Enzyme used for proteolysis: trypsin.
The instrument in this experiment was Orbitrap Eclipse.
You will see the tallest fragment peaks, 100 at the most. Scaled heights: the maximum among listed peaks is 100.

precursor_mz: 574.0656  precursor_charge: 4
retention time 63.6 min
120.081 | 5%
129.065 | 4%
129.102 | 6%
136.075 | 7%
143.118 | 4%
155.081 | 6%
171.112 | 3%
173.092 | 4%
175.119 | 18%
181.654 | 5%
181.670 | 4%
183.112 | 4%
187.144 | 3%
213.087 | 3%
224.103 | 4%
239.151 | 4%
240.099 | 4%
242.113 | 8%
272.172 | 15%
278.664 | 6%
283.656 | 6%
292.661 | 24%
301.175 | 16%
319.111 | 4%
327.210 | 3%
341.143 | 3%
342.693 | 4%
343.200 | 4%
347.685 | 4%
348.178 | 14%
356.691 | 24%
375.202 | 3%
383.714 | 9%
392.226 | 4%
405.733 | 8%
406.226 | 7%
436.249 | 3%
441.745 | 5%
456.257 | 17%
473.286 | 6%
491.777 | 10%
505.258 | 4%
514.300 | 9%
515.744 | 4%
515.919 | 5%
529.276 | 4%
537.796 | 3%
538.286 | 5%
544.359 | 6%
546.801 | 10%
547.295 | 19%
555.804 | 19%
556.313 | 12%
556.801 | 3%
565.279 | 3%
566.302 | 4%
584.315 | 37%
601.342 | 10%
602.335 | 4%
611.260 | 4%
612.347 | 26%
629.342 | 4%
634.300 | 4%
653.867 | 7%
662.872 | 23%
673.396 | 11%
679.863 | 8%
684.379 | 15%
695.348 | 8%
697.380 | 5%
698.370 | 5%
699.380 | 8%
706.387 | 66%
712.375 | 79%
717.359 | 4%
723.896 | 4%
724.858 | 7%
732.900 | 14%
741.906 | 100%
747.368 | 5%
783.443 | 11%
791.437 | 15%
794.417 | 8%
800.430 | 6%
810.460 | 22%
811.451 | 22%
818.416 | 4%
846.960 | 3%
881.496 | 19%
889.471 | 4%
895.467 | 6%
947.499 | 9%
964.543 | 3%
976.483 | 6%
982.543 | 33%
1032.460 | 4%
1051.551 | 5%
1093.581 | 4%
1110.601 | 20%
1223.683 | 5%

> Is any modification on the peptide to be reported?
No, none.

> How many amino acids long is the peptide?
Residues: 20.

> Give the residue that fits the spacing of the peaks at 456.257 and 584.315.
Between the peaks lies a gap of 128.058, matching glutamine (Q), for which the residue mass is 128.059.

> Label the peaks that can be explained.
120.081: b2-NH3^2+
143.118: int VA-CO
155.081: int TA-H2O
171.112: int VA
173.092: int TA
175.119: y1
239.151: b2-NH3
283.656: b5-H2O^2+
292.661: b5^2+
343.200: int TLQ
347.685: b6-H2O^2+
348.178: b6-NH3^2+
356.691: b6^2+
405.733: y6^2+
406.226: b7^2+
441.745: b8^2+
456.257: b4
491.777: y8^2+
544.359: y4
546.801: y9-H2O^2+
547.295: y9-NH3^2+
555.804: y9^2+
566.302: b5-H2O
584.315: b5
612.347: y10^2+
653.867: y11-H2O^2+
662.872: y11^2+
673.396: y5
684.379: a6
695.348: b6-NH3
697.380: y12-H2O^2+
698.370: b13-NH3^2+
706.387: y12^2+
712.375: b6
732.900: y13-H2O^2+
741.906: y13^2+
783.443: a7
791.437: y14^2+
794.417: b7-NH3
810.460: y6
811.451: b7
846.960: y15-NH3^2+
881.496: y7
982.543: y8
1051.551: b19-NH3^2+
1093.581: y9-NH3
1110.601: y9
1223.683: y10

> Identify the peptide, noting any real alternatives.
{"VRAEQQVASTLQTAHEQLKR": "99%"}

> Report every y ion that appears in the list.
y1, y4, y5, y6, y7, y8, y9, y10, y11, y12, y13 and y14.

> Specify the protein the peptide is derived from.
ATP synthase subunit b (atpF, P9WPV5), residues 116 to 135.

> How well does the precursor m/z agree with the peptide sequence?
m/z (calc) = 574.0647; error = +1.5 ppm.

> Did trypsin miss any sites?
2 found, after R2 and K19.